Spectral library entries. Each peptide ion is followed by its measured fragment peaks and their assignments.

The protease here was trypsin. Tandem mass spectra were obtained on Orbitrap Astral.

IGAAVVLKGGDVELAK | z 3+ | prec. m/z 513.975
'713.9155' '1.000' "y15(2+)"
'788.4144' '0.536' "y8"
'129.1020' '0.511' "y1-H2O"
'916.5087' '0.503' "y9"
'171.1125' '0.496' "b2"
'299.1708' '0.471' "internal-GAAV"
'218.1495' '0.324' "y2"
'398.2390' '0.312'
'271.1759' '0.295'
'242.1496' '0.247' "b3"
'685.4045' '0.245' "y14(2+)"
'1128.6650' '0.240' "y11"
'200.1024' '0.230' "internal-GAA"
'564.8336' '0.208' "y11(2+)"
'614.8702' '0.196'
'650.3882' '0.189' "y13(2+) iso1"
'1030.5989' '0.175'
'143.1175' '0.168' "a2"
'147.1127' '0.158' "y1"
'458.7575' '0.156' "y9(2+)"
'331.2328' '0.155' "y3"
'511.3229' '0.136' "b6"
'649.8857' '0.134' "y13(2+)"
'1029.5941' '0.129' "y10"
'130.0860' '0.119' "y1-NH3"
'515.8019' '0.118'
'412.2547' '0.107' "b5"
'341.2175' '0.104' "internal-AAVV"
'1097.6023' '0.099'
ID confidence: 0.99

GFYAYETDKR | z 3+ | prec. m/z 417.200
'136.0755' '1.000' "imm. Y"
'177.1018' '0.989' "a2"
'120.0804' '0.943' "imm. F"
'207.1124' '0.603' "internal-YA-CO"
'328.9628' '0.491'
'523.2496' '0.455' "y8(2+)"
'303.2133' '0.397' "y2"
'811.3926' '0.394' "y6"
'441.7180' '0.341' "y7(2+)"
'235.1070' '0.333' "internal-YA"
'648.3290' '0.316' "y5"
'406.1994' '0.291' "y6(2+)"
'519.2873' '0.200' "y4"
'175.1186' '0.182' "y1"
'205.0966' '0.171' "b2"
'882.4299' '0.170' "y7"
'504.7530' '0.137'
'346.9729' '0.135'
'218.1496' '0.133'
'472.7550' '0.102'
'129.1019' '0.097'
'187.1072' '0.085'
'329.9617' '0.075'
'143.1176' '0.074'
'400.9905' '0.074'
'265.1172' '0.073'
ID confidence: 0.99